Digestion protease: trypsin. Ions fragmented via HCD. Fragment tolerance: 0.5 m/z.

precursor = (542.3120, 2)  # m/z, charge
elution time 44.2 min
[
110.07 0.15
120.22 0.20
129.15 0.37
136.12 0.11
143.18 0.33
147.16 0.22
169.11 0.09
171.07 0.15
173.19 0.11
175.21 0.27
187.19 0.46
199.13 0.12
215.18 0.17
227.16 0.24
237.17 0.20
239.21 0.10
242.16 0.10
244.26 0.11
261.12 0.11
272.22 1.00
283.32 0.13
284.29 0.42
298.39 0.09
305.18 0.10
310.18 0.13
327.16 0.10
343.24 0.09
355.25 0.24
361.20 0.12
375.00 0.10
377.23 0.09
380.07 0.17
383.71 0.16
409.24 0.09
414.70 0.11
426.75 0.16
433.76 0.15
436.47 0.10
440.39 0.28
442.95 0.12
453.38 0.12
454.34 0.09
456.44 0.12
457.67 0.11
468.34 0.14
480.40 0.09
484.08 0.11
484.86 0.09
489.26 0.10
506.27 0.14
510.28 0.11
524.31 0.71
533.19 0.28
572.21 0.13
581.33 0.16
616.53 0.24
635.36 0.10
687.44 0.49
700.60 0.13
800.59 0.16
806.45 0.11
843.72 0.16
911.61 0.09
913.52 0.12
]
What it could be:
#1 AVILATGADPR: 0.99
Modified residues: none
Molecular formula: C47H82N14O15
Precursor mass error: +1.0 ppm
Bonds covered: 6 of 10
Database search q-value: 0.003
Protein: Thioredoxin reductase (DR_1982, Q9RSY7)
Organism: Deinococcus radiodurans
Neutral mass: 1082.609 Da
Interpreted peaks: a2 143.18; b2 171.07; y1 175.21; y2 272.22; b3 284.29; a5 or y4-H2O 440.39; b5 468.34; y6 616.53; y7 687.44; y8 800.59; y9 913.52